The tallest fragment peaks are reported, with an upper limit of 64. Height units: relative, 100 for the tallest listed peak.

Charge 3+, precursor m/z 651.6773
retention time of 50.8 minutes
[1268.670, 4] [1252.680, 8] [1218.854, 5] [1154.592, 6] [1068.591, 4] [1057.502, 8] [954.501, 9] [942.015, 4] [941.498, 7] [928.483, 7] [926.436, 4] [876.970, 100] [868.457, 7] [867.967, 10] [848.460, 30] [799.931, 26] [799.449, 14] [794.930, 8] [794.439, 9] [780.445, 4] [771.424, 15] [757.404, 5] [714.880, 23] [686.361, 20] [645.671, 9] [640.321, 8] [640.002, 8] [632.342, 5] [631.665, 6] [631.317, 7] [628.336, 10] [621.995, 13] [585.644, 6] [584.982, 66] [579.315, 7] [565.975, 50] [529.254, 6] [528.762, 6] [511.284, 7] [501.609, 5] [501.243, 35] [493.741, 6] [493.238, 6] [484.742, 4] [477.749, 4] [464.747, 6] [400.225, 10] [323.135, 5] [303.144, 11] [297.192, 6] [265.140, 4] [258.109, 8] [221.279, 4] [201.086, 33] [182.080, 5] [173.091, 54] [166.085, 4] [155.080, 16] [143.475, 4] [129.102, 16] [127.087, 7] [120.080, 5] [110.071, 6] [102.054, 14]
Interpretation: AEGPGLSRTGVELGKPTHF
Match probability: 0.99
Formula: C86H137N25O27 | Calculated monoisotopic mass: 1952.0116 Da | Mass error: -0.8 ppm | Backbone bonds with an ion: 12 of 18 | Protein match: Filamin-A (FLNA, P21333) | Position in protein: 877-895 | Taxon: Homo sapiens | Order not shown by the fragments: S7-V11, G14-K15, P16-T17
Peaks accounted for: {"immonium E": 102.054, "immonium H": 110.071, "immonium F": 120.080, "internal GP-CO": 127.087, "internal GP": 155.080, "y_1": 166.085, "a_2": 173.091, "b_2": 201.086, "b_3": 258.109, "y_2": 303.144, "y_7 2+": 400.225, "y_8 2+": 464.747, "y_4": 501.243, "y_16 3+": 565.975, "y_17 3+": 584.982, "prec-H2O 3+": 645.671, "y_6": 686.361, "y_13 2+": 714.880, "y_14 2+": 771.424, "y_7": 799.449, "y_15 2+": 799.931, "y_16 2+": 848.460, "y_17-H2O 2+": 867.967, "y_17-NH3 2+": 868.457, "y_17 2+": 876.970, "y_8": 928.483, "y_18 2+": 941.498}

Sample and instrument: Species: Homo sapiens. Note that fragmentation was by HCD.